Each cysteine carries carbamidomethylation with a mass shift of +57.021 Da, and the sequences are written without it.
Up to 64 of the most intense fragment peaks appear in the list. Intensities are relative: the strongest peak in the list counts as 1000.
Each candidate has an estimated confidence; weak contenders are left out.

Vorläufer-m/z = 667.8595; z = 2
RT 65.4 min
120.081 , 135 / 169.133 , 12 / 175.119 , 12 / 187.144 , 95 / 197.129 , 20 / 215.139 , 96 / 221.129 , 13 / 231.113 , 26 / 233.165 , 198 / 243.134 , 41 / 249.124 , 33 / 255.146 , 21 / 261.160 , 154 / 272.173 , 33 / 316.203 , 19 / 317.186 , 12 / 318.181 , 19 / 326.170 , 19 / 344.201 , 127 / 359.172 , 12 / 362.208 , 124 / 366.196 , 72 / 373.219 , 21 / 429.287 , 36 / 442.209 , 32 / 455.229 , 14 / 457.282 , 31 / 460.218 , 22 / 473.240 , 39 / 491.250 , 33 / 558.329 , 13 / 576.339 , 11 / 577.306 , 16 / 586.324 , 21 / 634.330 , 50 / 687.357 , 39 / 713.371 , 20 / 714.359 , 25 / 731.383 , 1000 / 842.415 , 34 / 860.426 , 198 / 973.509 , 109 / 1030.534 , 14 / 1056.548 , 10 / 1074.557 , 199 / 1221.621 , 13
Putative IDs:
#1 LFTLEPGGFTPR [99%]
Mods: none
Precursor mass error: +1.1 ppm
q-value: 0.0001
Protein match: Cupin domain-containing protein (GQ588_05260, A0A857DIR6)
Precursor neutral mass: 1333.704 Da
Order not shown by the fragments: G8-F9
Peak identities:
  175.119 y(1)
  272.173 y(2)
  373.219 y(3)
  577.306 y(5)
  634.330 y(6)
  731.383 y(7)
  366.196 y(7)++
  860.426 y(8)
  973.509 y(9)
  1074.557 y(10)
  1221.621 y(11)
  261.160 b(2)
  362.208 b(3)
  255.146 y(2)-NH3
  713.371 y(7)-H2O
  714.359 y(7)-NH3
  842.415 y(8)-H2O
  1056.548 y(10)-H2O
  344.201 b(3)-H2O
  457.282 b(4)-H2O
  586.324 b(5)-H2O
  233.165 a(2)
  187.144 internal TL-CO
  197.129 internal TL-H2O
  215.139 internal TL
  221.129 internal FT-CO
  231.113 internal FT-H2O
  243.134 internal LE
  249.124 internal FT
  359.172 internal PGGF
  460.218 internal PGGFT
  491.250 internal FTLE
  120.081 imm(F)

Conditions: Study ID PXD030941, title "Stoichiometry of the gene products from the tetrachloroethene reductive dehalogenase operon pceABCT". Sample: Dehalobacter restrictus. The protease used was trypsin. Mass spectrometer Orbitrap Exploris 480, fragmentation HCD.